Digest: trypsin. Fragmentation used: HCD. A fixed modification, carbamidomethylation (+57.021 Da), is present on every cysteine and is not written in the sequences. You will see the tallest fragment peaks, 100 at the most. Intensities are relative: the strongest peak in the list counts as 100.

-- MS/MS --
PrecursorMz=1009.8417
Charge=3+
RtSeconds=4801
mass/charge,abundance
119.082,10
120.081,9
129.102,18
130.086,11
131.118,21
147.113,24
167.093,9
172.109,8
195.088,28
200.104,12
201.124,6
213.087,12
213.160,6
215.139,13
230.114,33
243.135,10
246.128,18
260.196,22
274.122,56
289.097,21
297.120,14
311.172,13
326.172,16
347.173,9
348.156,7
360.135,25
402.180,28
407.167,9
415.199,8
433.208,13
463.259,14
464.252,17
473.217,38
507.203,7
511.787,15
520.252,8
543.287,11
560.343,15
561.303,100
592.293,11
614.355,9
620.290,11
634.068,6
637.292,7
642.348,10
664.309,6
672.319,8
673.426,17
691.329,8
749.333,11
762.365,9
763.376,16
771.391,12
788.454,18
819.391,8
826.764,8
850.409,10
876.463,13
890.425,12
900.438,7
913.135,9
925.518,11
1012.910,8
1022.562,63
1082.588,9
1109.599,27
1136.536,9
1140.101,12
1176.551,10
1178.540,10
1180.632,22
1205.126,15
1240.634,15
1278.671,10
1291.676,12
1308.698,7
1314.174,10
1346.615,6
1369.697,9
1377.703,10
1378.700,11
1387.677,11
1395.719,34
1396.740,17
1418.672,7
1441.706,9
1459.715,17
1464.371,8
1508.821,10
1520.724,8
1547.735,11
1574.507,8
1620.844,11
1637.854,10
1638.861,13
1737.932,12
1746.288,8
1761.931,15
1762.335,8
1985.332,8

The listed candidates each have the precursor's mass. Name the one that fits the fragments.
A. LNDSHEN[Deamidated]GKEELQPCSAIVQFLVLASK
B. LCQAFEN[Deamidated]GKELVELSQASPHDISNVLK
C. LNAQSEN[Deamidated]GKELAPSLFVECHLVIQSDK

B, that is, LCQAFEN[Deamidated]GKELVELSQASPHDISNVLK. The number of matched b and y ions is 1 for A, 23 for B and 1 for C.

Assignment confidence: 99%
Annotated peaks: 120.081 -> immonium F, 129.102 -> y1-18, 130.086 -> y1-17, 147.113 -> y1, 246.128 -> a2, 260.196 -> y2, 274.122 -> b2, 347.173 -> internal-QAF, 348.156 -> internal-AFE, 360.135 -> internal-CQA, 402.180 -> b3, 463.259 -> y8^2, 473.217 -> b4, 507.203 -> internal-CQAF, 511.787 -> y9^2, 560.343 -> y5, 592.293 -> a5, 620.290 -> b5, 637.292 -> b11-18^2, 664.309 -> internal-PHDISN, 673.426 -> y6, 749.333 -> b6, 788.454 -> y7, 925.518 -> y8, 1022.562 -> y9, 1082.588 -> y20^2, 1109.599 -> y10, 1140.101 -> y21^2, 1180.632 -> y11, 1291.676 -> y12-17, 1308.698 -> y12, 1377.703 -> y25^2, 1378.700 -> y13-17, 1395.719 -> y13, 1508.821 -> y14, 1620.844 -> y15-17, 1637.854 -> y15, 1638.861 -> y15 isotope